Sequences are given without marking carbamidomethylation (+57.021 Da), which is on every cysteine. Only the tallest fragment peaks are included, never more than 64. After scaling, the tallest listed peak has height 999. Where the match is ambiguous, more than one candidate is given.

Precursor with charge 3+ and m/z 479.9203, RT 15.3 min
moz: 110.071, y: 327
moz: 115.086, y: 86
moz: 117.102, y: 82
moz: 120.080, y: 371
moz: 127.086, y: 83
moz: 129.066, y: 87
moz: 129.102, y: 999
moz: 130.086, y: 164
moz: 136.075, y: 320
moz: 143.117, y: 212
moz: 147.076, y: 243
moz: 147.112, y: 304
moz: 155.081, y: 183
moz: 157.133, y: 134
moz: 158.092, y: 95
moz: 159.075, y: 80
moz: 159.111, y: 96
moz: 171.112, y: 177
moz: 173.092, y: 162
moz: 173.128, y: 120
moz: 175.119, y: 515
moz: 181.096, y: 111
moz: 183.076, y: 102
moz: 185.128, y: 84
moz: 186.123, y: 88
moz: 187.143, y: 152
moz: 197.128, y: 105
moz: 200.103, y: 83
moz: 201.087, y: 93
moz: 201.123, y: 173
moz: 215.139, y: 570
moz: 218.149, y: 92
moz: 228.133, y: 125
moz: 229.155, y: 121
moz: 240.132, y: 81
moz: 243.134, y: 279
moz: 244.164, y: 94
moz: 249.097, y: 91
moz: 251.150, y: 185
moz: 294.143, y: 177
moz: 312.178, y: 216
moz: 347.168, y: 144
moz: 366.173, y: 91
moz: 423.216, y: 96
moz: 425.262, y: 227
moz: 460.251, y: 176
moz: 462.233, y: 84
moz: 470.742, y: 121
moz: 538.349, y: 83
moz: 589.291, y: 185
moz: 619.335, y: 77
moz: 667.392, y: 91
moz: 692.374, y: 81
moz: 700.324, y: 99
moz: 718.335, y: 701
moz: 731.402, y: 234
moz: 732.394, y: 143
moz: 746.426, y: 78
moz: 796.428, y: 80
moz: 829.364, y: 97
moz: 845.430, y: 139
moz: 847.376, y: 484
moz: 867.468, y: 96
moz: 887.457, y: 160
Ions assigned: 175.119: y1; 312.178: y2; 425.262: y3; 538.349: y4; 667.392: y5; 796.428: y6; 867.468: y7; 619.335: y10²⁺; 201.087: b2; 158.092: y1-NH3; 183.076: b2-H2O; 173.092: a2; 110.071: imm(H)
Candidate sequences: {"EANQKAEEIIHR": "good, 95%"}
Modifications: none; Formula: C60H100N20O21; Monoisotopic mass: 1436.7372 Da; Precursor mass error: +1.3 ppm; Observed mass: 1436.739 Da; Residues whose order the peaks leave open: E1-A2, N3-K5

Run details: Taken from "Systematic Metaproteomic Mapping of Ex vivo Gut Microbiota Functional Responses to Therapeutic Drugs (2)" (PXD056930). Sample details: organism: human gut metagenome; material: feces (ex vivo cultured gut microbiota). Cleaved with trypsin. Run on Orbitrap Exploris 480, fragmented with HCD.